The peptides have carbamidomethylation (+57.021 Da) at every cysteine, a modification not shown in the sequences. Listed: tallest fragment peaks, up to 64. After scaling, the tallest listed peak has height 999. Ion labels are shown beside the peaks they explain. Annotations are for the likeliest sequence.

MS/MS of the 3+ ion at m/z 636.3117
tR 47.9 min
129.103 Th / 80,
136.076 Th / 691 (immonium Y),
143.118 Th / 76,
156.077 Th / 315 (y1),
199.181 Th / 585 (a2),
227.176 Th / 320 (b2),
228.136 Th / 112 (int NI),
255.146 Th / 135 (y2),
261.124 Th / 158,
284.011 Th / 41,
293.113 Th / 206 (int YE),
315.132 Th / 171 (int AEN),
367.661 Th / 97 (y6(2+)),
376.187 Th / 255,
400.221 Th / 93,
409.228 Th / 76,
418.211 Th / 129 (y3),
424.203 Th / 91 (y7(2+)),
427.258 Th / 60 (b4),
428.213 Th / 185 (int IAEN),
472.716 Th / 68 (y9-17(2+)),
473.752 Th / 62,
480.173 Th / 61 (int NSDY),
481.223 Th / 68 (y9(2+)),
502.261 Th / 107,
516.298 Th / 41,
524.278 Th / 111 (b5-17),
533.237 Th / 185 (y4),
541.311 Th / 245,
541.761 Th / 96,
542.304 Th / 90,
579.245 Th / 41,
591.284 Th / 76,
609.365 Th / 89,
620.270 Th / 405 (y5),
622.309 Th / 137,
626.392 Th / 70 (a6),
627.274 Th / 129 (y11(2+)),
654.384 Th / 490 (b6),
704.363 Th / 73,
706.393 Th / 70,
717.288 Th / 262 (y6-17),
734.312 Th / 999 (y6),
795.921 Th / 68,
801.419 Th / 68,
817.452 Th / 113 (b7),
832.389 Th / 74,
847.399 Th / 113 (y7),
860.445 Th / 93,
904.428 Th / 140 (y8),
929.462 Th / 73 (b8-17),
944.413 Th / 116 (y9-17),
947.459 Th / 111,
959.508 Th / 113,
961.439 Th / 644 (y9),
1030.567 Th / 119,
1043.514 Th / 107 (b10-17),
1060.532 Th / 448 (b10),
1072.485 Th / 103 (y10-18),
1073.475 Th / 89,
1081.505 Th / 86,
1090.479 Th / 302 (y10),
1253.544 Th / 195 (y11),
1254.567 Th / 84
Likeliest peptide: IIAENIYEGGLNSDYVH
Certainty: 0.99
Modified residues: none; Elemental formula: C85H127N21O29; Share of listed intensity explained: 75%; From protein: Torsin-1A (TOR1A, O14656); Species: Homo sapiens; Precursor neutral mass: 1905.913 Da

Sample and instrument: The sample was taken from Homo sapiens. Precursor fragmentation: HCD.